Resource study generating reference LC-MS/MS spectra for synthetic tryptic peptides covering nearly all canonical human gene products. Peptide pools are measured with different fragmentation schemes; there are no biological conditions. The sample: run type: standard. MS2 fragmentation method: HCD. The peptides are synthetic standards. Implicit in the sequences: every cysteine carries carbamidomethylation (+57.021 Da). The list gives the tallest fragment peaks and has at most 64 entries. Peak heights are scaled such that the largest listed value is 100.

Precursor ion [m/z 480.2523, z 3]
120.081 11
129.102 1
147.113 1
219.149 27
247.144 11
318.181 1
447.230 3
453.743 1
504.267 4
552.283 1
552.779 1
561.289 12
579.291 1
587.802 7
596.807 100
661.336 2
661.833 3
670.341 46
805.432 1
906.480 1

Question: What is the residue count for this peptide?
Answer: Residue count: 13.

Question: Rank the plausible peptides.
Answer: VFANTTWRAGTSK
Probability correct: 0.99

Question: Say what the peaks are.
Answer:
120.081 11 immonium F
129.102 1 y1-H2O+
147.113 1 y1+
219.149 27 a2+
247.144 11 b2+
318.181 1 b3+
447.230 3 y12+++
453.743 1 y8++
504.267 4 y9++
552.283 1 y10-H2O++
552.779 1 b10++
561.289 12 y10++
579.291 1 none
587.802 7 y11-H2O++
596.807 100 y11++
661.336 2 y12-H2O++
661.833 3 y12-NH3++
670.341 46 y12++
805.432 1 y7+
906.480 1 y8+